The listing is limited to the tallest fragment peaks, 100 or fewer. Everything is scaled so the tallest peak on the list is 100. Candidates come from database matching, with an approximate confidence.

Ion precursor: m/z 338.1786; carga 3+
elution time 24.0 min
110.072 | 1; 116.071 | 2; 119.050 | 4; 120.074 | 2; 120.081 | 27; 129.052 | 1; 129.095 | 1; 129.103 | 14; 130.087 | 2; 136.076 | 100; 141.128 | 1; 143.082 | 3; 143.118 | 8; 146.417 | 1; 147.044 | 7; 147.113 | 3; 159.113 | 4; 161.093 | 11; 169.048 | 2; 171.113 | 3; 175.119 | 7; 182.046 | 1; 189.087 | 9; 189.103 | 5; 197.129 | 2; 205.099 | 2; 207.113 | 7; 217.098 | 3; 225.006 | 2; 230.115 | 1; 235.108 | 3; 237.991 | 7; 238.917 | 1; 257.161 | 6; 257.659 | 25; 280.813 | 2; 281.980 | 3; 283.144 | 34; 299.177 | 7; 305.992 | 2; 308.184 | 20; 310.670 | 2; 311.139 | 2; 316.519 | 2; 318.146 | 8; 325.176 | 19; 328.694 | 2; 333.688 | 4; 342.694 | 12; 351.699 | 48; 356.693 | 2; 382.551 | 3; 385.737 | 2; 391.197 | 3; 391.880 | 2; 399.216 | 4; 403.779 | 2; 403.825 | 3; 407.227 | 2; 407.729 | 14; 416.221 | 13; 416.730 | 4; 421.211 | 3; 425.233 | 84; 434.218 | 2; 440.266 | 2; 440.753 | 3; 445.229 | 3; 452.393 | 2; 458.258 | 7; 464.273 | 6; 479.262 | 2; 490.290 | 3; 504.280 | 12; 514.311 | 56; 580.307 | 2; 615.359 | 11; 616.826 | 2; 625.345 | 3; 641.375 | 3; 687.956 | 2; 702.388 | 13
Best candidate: YFSTKPNR, good
Formula: C46H69N13O13 | Mass error: +0.2 ppm | Explained intensity: 66%
Peak assignments: 120.08 (imm F); 136.08 (imm Y); 161.09 (ST-CO internal); 175.12 (y1); 189.09 (ST internal); 207.11 (FS-CO internal); 217.10 (FS-H2O internal); 235.11 (FS internal); 257.66 (y4 2+); 283.14 (a2); 299.18 (y5-H2O 2+); 308.18 (y5 2+); 311.14 (b2); 342.69 (y6-H2O 2+); 351.70 (y6 2+); 425.23 (y7 2+); 514.31 (y4); 615.36 (y5); 702.39 (y6)

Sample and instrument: Sample: Homo sapiens. Fragmentation type: HCD.